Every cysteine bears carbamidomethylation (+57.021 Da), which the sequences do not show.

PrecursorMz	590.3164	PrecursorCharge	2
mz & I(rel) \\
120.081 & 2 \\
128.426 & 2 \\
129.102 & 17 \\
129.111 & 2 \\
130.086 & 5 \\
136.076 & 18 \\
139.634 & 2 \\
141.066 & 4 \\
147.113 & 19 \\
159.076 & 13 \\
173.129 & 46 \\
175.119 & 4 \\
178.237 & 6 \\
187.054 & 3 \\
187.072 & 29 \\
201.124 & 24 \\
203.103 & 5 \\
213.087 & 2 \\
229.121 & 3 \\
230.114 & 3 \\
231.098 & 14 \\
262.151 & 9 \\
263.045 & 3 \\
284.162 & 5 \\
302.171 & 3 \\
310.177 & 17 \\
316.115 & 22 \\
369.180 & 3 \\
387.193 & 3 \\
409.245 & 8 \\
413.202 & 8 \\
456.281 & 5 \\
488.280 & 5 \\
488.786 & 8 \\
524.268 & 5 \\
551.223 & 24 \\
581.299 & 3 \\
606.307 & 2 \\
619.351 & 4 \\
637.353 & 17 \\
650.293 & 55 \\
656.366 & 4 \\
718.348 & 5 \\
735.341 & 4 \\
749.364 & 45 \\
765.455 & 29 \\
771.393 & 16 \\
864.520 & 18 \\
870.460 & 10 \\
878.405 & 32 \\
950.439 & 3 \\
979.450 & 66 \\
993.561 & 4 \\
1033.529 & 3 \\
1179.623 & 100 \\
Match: GEEVKLDVYK (secure)
Mods: none
Monoisotopic mass: 1178.6183 Da
Cleavages seen: 8 of 9
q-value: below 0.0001
Source protein: Glutathione peroxidase (LOC113505219, A0A7E5WTY5)
Protein positions: 54-63
Precursor neutral mass: 1178.618 Da
Peaks accounted for: 147.113 -> y1, 310.177 -> y2, 409.245 -> y3, 524.268 -> y4, 637.353 -> y5, 765.455 -> y6, 864.520 -> y7, 993.561 -> y8, 187.072 -> b2, 316.115 -> b3, 656.366 -> b6, 771.393 -> b7, 870.460 -> b8, 1033.529 -> b9, 129.102 -> y1-H2O, 130.086 -> y1-NH3, 619.351 -> y5-H2O, 488.280 -> y8-H2O²⁺, 159.076 -> a2, 1179.623 -> p, 456.281 -> internal VKLD, 136.076 -> immonium Y

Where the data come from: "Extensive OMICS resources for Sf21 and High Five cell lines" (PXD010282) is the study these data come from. Species in the dataset: Spodoptera frugiperda and Trichoplusia ni. Conditions of this sample: strain: High Five; material: cells; extract: tryptic peptides, high pH reversed-phase prefractionated; method: MaxQuant Andromeda peak list, HCD FTMS. The protease used was trypsin. Fragments with a clear isotope pattern were recalculated as singly charged ions.